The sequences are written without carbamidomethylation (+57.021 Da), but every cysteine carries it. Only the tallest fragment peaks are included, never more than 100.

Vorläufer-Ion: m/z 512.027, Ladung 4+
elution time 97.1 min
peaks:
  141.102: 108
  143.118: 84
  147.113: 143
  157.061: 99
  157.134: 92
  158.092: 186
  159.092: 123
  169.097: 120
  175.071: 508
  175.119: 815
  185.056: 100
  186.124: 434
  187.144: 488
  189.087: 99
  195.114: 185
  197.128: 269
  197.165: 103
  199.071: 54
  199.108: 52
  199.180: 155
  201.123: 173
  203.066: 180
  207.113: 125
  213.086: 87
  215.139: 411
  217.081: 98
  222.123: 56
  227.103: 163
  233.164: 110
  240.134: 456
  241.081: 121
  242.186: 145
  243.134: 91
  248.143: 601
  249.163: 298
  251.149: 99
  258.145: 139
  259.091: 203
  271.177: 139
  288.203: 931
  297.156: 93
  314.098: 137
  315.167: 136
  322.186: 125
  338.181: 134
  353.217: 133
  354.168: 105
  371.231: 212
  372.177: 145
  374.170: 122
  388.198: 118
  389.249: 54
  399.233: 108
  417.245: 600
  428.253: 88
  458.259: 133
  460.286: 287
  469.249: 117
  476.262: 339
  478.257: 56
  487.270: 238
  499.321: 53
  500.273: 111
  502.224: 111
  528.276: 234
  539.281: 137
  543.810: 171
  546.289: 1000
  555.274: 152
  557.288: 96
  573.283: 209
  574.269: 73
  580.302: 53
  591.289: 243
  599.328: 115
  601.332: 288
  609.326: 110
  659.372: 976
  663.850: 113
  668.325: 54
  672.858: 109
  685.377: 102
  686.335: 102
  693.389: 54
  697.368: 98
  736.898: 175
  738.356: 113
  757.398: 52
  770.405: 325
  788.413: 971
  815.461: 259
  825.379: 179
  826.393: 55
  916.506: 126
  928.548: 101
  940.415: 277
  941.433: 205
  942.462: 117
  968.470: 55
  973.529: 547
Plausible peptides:
* DSEKLKEEIGKELEELR (confident, 99%)
Modified residues: none
Theoretical neutral mass: 2044.0688 Da
Bond coverage: 12 of 16
Neutral mass: 2044.079 Da
Order not shown by the fragments: D1-S2, E3-L5
Fragment matches: 175.119 (y1); 288.203 (y2); 417.245 (y3); 546.289 (y4); 659.372 (y5); 788.413 (y6); 916.506 (y7); 973.529 (y8); 487.270 (y8++); 543.810 (y9++); 672.858 (y11++); 736.898 (y12++); 203.066 (b2); 573.283 (b5); 158.092 (y1-NH3); 271.177 (y2-NH3); 399.233 (y3-H2O); 528.276 (y4-H2O); 770.405 (y6-H2O); 478.257 (y8-H2O++); 599.328 (y10-H2O++); 663.850 (y11-H2O++); 185.056 (b2-H2O); 314.098 (b3-H2O); 555.274 (b5-H2O); 175.071 (a2); 186.124 (internal-GK); 189.087 (internal-SE-CO); 199.071 (internal-SE-H2O); 215.139 (internal-EI-CO); 217.081 (internal-SE); 240.134 (internal-EK-H2O); 241.081 (internal-EE-H2O); 242.186 (internal-KL); 243.134 (internal-EI); 258.145 (internal-EK); 259.091 (internal-EE); 297.156 (internal-GKE-H2O); 315.167 (internal-GKE); 353.217 (internal-EKL-H2O); 354.168 (internal-EEI-H2O); 371.231 (internal-EKL); 372.177 (internal-EEI); 428.253 (internal-EIGK); 458.259 (internal-SEKL); 499.321 (internal-EKLK); 500.273 (internal-LKEE)

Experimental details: organism=Homo sapiens. Cryosections lysed in urea/ammonium bicarbonate, reduced, alkylated, trypsin digested; SCX microspin fractionation with KCl step elution (0–500 mM), C18 desalting; nano-LC C18 50 cm 3 h gradient, Q Exactive top10 DDA HCD. Sample conditions: material: lymph node metastasis tissue; clinical group: metastatic melanoma; extract: tryptic peptides, SCX fractionated; method: nano-LC C18, Q Exactive top10 DDA; fraction: SCX fraction 500 mM KCl. The peptides come from proteins digested with trypsin. The data were collected using HCD fragmentation.